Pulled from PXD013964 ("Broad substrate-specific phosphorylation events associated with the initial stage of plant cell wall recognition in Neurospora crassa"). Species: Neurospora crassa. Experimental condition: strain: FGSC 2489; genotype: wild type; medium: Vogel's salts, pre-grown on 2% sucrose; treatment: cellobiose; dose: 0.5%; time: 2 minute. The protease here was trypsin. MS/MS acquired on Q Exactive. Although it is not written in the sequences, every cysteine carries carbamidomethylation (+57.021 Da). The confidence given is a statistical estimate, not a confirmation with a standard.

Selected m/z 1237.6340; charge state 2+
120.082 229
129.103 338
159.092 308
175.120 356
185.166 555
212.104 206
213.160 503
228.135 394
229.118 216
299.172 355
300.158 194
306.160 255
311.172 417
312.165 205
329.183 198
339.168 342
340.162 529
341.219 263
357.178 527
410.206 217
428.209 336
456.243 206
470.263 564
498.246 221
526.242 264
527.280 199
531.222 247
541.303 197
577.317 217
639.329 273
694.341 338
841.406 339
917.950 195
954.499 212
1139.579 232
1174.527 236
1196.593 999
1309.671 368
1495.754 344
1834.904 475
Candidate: IVEAGVAPGGGAWLGGQLFSAMVMR (0.99)
Monoisotopic mass: 2473.2610 Da
Backbone bonds with an ion: 12 of 24
Species: Neurospora crassa
Specificity: one end was not made by the enzyme
Order not shown by the fragments: I1-V2, E3-G5, V6-A7, P8-A12, G16-Q17, S20-V23
Peak annotations: y1 at 175.120, y2 at 306.160, y6 at 694.341, y7 at 841.406, y8 at 954.499, y10 at 1139.579, y11 at 1196.593, y12 at 1309.671, y13 at 1495.754, y18 at 1834.904, y18(2+) at 917.950, b2 at 213.160, b5 at 470.263, a2 at 185.166, int(PGG) at 212.104, int(AGV) at 228.135, int(VE) at 229.118, int(GQL) at 299.172, int(VEA) at 300.158, int(PGGGA) at 340.162, int(VEAG) at 357.178, int(PGGGAW) at 526.242, immonium F at 120.082, immonium W at 159.092